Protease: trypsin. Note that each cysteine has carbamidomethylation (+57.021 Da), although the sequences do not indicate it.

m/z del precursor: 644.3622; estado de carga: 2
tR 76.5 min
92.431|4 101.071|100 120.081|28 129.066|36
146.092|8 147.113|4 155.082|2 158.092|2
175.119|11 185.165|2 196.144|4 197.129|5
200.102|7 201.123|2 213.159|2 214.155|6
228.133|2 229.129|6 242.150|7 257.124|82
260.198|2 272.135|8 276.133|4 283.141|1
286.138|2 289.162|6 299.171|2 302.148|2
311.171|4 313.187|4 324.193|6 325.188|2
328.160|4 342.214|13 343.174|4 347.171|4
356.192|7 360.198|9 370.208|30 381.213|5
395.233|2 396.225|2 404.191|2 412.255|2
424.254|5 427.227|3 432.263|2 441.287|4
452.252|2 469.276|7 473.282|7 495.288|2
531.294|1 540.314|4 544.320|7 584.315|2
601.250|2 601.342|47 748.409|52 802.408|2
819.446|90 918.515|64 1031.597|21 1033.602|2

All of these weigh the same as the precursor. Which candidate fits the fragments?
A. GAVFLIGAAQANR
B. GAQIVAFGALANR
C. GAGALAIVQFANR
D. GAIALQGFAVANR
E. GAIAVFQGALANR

B

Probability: 0.99
Ion assignments: 101.071 (a2), 120.081 (imm F), 129.066 (b2), 158.092 (y1-NH3), 175.119 (y1), 185.165 (internal IV-CO), 200.102 (internal AQ), 213.159 (internal IV), 214.155 (internal QI-CO), 229.129 (a3), 242.150 (internal QI), 257.124 (b3), 272.135 (y2-NH3), 276.133 (internal AFG), 289.162 (y2), 299.171 (internal LAN), 313.187 (internal AQI), 342.214 (a4), 343.174 (y3-NH3), 347.171 (internal AFGA), 360.198 (y3), 370.208 (b4), 412.255 (internal AQIV), 452.252 (b5-NH3), 469.276 (b5), 473.282 (y4), 540.314 (b6), 544.320 (y5), 584.315 (y6-NH3), 601.342 (y6), 748.409 (y7), 819.446 (y8), 918.515 (y9), 1031.597 (y10)